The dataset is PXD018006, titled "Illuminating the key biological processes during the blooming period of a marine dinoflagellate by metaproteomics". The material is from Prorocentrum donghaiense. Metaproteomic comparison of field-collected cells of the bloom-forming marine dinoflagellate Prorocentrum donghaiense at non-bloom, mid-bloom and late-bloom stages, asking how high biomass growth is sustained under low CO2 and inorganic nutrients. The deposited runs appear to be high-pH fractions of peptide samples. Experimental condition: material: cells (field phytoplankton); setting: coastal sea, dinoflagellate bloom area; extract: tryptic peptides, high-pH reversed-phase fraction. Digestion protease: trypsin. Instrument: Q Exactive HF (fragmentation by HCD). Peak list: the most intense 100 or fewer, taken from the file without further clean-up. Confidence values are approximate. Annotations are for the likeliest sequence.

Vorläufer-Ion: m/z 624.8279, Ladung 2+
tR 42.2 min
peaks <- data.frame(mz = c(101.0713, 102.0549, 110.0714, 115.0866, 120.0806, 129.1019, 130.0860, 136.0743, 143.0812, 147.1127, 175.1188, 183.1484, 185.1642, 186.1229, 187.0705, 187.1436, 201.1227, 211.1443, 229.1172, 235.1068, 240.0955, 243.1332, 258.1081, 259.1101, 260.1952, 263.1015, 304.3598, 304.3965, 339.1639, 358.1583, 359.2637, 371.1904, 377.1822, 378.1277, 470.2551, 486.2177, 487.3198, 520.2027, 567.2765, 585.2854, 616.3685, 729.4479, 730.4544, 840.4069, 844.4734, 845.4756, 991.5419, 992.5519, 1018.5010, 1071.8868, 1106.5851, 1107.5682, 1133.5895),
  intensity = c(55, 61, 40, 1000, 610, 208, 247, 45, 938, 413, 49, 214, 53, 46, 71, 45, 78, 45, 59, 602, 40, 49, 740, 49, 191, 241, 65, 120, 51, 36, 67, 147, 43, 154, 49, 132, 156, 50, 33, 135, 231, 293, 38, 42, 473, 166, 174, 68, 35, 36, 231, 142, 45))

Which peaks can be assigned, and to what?
147.1127 is y1 +K, 260.1952 is y2 +I, 359.2637 is y3 +V, 487.3198 is y4 +Q, 616.3685 is y5 +E, 729.4479 is y6 +I, 844.4734 is y7 +D, 991.5419 is y8 +F, 143.0812 is b2 +AA, 258.1081 is b3 +D, 520.2027 is b5 +FD, 129.1019 is y1-H2O, 130.0860 is y1-NH3, 240.0955 is b3-H2O, 115.0866 is a2, 187.0705 is int(AD), 201.1227 is int(DI-CO), 229.1172 is int(DI), 235.1068 is int(DF-CO), 243.1332 is int(IE), 263.1015 is int(DF), 358.1583 is int(DIE), 371.1904 is int(IEQ), 378.1277 is int(DFD), 486.2177 is int(DIEQ), 101.0713 is immonium Q, 102.0549 is immonium E, 120.0806 is immonium F, 259.1101 is b3 13C, 730.4544 is y6 13C, 845.4756 is y7 13C, 992.5519 is y8 13C

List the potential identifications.
AADFDIEQVIK (0.99)

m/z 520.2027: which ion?
Ion b5 is the peak at m/z 520.2027: the first 5 residues (AADFD), charge 1+.

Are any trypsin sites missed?
No, none.

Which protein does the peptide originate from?
PPPDE domain-containing protein (PCOR1329_LOCUS50375, A0ABN9UPD5, Prorocentrum cordatum), residues 180 to 190.